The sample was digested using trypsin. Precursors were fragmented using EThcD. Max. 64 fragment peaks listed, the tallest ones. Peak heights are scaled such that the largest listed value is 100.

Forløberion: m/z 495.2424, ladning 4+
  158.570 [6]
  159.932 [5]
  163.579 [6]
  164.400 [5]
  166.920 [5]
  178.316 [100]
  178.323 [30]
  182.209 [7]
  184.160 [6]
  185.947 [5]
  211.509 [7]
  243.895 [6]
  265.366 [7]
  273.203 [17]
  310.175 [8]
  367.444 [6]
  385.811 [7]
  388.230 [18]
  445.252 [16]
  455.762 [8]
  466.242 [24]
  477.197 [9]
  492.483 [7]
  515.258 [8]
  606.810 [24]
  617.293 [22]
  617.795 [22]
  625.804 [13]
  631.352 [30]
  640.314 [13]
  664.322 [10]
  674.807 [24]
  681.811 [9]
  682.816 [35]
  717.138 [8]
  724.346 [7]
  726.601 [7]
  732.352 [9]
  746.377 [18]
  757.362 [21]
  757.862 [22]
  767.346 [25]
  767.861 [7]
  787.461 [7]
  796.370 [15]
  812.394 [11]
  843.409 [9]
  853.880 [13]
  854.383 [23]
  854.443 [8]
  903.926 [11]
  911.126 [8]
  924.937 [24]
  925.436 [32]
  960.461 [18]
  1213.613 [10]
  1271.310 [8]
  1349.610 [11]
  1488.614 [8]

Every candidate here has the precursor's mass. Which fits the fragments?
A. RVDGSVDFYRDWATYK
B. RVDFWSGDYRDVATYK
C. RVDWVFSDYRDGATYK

A: RVDGSVDFYRDWATYK. The counts of b, y, c and z ions that match are 22 for A, 9 for B and 9 for C.

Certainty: very high
Interpreted peaks: c2 273.203 | y2 310.175 | c3 388.230 | c4 445.252 | z4 466.242 | b5 515.258 | c10++ 606.810 | z9++ 617.293 | z9++ iso1 617.795 | c6 631.352 | c11++ 664.322 | z10++ 674.807 | y10++ 682.816 | z11++ 724.346 | y11++ 732.352 | c7 746.377 | c12++ 757.362 | c12++ iso1 757.862 | z6 767.346 | z12++ 767.861 | z13++ 796.370 | c14++ 843.409 | z14++ 853.880 | z14++ iso1 854.383 | c15++ 924.937 | c15++ iso1 925.436 | z10+H 1349.610